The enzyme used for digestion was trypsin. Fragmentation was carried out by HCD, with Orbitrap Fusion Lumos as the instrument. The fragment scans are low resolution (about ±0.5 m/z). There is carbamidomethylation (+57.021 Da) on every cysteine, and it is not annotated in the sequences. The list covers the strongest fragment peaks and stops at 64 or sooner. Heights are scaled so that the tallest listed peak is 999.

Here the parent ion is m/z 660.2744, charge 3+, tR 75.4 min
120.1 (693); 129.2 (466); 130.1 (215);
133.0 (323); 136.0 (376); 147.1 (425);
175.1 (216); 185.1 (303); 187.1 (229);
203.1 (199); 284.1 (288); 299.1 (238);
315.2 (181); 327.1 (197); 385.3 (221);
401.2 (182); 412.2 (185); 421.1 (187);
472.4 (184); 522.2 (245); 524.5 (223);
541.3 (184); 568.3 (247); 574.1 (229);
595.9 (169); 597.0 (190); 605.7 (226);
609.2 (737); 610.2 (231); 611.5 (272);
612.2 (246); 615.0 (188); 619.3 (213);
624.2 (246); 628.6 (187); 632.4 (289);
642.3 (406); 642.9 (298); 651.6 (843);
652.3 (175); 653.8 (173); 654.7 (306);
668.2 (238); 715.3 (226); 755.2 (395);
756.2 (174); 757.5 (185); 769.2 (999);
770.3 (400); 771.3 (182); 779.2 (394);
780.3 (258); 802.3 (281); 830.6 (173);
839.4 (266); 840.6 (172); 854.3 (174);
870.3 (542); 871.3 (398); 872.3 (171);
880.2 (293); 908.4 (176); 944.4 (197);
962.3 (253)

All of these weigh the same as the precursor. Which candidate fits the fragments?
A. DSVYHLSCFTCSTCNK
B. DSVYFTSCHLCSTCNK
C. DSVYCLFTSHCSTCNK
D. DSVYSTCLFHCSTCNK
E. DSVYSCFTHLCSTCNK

DSVYHLSCFTCSTCNK, choice A.

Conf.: 0.99
Annotation: 147.1 y1, 421.1 y3, 522.2 y4, 609.2 y5, 769.2 y6, 870.3 y7, 839.4 y13^2, 203.1 b2, 715.3 b6, 802.3 b7, 962.3 b8, 605.7 b10^2, 284.1 b3-18, 944.4 b8-18, 175.1 a2, 120.1 imm. F, 136.0 imm. Y, 610.2 y5+i, 770.3 y6+i